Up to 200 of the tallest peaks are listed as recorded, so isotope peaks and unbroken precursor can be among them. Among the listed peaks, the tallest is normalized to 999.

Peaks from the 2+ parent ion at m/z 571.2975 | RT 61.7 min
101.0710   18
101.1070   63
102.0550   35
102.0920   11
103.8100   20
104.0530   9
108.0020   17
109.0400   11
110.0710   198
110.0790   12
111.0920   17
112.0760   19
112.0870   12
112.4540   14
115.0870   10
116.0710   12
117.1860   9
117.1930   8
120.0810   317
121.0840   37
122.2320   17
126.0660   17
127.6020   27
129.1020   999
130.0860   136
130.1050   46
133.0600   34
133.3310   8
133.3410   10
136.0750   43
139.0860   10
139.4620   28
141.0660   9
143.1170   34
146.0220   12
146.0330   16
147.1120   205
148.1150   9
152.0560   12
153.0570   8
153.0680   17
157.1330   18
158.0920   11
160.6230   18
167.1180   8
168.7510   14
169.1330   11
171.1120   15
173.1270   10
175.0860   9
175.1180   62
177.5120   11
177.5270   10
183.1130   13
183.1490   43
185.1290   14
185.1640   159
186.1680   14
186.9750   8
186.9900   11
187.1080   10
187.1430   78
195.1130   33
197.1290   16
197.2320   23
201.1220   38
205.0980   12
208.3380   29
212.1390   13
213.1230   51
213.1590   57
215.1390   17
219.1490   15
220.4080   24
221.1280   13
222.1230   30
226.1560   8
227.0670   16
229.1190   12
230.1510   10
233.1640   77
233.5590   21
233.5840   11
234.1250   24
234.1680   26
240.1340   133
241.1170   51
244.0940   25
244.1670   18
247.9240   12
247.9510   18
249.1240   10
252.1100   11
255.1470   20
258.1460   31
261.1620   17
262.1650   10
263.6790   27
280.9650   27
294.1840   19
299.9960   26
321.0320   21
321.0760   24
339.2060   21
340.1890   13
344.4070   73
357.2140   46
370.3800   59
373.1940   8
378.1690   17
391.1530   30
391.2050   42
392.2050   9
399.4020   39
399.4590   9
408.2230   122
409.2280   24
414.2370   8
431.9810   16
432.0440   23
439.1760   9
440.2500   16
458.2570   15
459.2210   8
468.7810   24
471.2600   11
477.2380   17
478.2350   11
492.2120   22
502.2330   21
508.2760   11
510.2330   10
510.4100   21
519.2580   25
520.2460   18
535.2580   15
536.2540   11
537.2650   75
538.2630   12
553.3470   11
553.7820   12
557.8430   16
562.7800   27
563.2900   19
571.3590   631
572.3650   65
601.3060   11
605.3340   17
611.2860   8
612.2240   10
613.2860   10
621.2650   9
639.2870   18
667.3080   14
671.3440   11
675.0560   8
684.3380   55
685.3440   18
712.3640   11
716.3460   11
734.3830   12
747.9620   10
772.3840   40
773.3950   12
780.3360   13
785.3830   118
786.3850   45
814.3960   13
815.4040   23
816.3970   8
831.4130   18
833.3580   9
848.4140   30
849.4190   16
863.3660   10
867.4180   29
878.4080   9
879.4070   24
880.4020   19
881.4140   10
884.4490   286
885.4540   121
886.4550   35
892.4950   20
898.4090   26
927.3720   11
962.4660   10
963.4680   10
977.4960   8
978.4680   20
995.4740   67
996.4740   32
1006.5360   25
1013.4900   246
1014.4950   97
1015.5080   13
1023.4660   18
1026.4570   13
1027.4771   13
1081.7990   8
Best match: KEVTFENFK (prob. 0.99)
Precursor error: -0.9 ppm; Cleavages seen: 8 of 8; From protein: DNA polymerase (2, P03680)
Assignments: y1 147.1120, y2 294.1840, y3 408.2230, y4 537.2650, y5 684.3380, y6 785.3830, y7 884.4490, y8 1013.4900, b2 258.1460, b3 357.2140, b4 458.2570, b5 605.3340, b6 734.3830, b7 848.4140, b8 995.4740, y1-18 129.1020, y1-17 130.0860, y3-17 391.2050, y4-18 519.2580, y4-17 520.2460, y5-17 667.3080, y7-17 867.4180, b2-18 240.1340, b2-17 241.1170, b3-18 339.2060, b3-17 340.1890, b4-18 440.2500, b6-18 716.3460, b8-17 978.4680, a1 101.1070, a2 230.1510, precursor-17(2+) 562.7800, int(VT-28) 173.1270, int(VT-18) 183.1130, int(VT) 201.1220, int(TF-28) 221.1280, int(EV) 229.1190, int(EN) 244.0940, int(TF) 249.1240, imm(E) 102.0550, imm(F) 120.0810, imm(F) 13C 121.0840, y1-18 13C 130.1050, y1 13C 148.1150, y3-17 13C 392.2050, y3 13C 409.2280, y5 13C 685.3440, y6 13C 786.3850, b7 13C 849.4190, y7 13C 885.4540, y7 13C2 886.4550, b8 13C 996.4740, y8 13C 1014.4950

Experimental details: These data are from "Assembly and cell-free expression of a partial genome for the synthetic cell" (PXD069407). Sample details: material: cell-free expression reaction (PURE system); time: 16 h at 37 °C; extract: tryptic digest. The proteins had been digested by trypsin. Tandem mass spectra were obtained on Q Exactive.